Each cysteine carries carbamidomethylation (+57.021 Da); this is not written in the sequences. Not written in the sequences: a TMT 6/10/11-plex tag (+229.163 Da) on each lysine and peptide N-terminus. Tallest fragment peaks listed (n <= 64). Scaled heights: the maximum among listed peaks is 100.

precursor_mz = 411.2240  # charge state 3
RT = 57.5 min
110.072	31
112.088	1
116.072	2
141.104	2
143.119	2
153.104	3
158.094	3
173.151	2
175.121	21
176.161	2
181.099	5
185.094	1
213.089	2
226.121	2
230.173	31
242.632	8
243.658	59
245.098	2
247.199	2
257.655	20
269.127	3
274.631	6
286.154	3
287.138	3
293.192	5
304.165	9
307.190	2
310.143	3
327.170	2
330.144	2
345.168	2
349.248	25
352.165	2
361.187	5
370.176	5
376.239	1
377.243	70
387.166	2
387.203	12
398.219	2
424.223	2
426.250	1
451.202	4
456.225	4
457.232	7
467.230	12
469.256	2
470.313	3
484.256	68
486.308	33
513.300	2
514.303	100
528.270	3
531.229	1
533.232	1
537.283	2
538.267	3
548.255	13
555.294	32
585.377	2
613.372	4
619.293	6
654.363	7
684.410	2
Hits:
- FHVAPM[Oxidation]ER - 99%
Modified residues: oxidation on M6
Molecular formula: C52[13C]4H87N14[15N]O14S
Calculated monoisotopic mass: 1230.6382 Da
Error: +9.7 ppm
Explained intensity: 76%
Source protein: CRISPR-associated helicase Cas3 (Dhaf_3933, B8FSG0)
Protein positions: 220-227
Neutral mass: 1230.650 Da
Residues the ladder does not order: none
Peak identities:
110.072	31 <immonium H>
112.088	1 <immonium R-NH3>
116.072	2 <unassigned>
141.104	2 <unassigned>
143.119	2 <unassigned>
153.104	3 <unassigned>
158.094	3 <y1-NH3+>
173.151	2 <unassigned>
175.121	21 <y1+>
176.161	2 <unassigned>
181.099	5 <unassigned>
185.094	1 <unassigned>
213.089	2 <unassigned>
226.121	2 <unassigned>
230.173	31 <tag ion>
242.632	8 <y4-CH4SO++>
243.658	59 <unassigned>
245.098	2 <internal-PM[Oxidation]>
247.199	2 <unassigned>
257.655	20 <b2++>
269.127	3 <unassigned>
274.631	6 <y4++>
286.154	3 <y2-H2O+>
287.138	3 <y2-NH3+>
293.192	5 <unassigned>
304.165	9 <y2+>
307.190	2 <b3++>
310.143	3 <unassigned>
327.170	2 <unassigned>
330.144	2 <unassigned>
345.168	2 <unassigned>
349.248	25 <a1+>
352.165	2 <unassigned>
361.187	5 <unassigned>
370.176	5 <unassigned>
376.239	1 <unassigned>
377.243	70 <b1+>
387.166	2 <unassigned>
387.203	12 <y3-CH4SO+>
398.219	2 <unassigned>
424.223	2 <unassigned>
426.250	1 <unassigned>
451.202	4 <y3+>
456.225	4 <unassigned>
457.232	7 <unassigned>
467.230	12 <unassigned>
469.256	2 <unassigned>
470.313	3 <unassigned>
484.256	68 <y4-CH4SO+>
486.308	33 <a2+>
513.300	2 <unassigned>
514.303	100 <b2+>
528.270	3 <unassigned>
531.229	1 <y4-NH3+>
533.232	1 <unassigned>
537.283	2 <unassigned>
538.267	3 <unassigned>
548.255	13 <y4+>
555.294	32 <y5-CH4SO+>
585.377	2 <a3+>
613.372	4 <b3+>
619.293	6 <y5+>
654.363	7 <y6-CH4SO+>
684.410	2 <b4+>

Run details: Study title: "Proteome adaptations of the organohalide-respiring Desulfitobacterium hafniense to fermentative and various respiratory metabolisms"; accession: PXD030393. The sample is from Desulfitobacterium hafniense DCB-2. Recorded for this sample: strain: DCB-2; material: cells; extract: OFF-Gel peptide fraction; fraction: 09. Proteins were subjected to digestion with trypsin. Tandem mass spectra were obtained on Orbitrap Fusion Lumos by means of HCD fragmentation.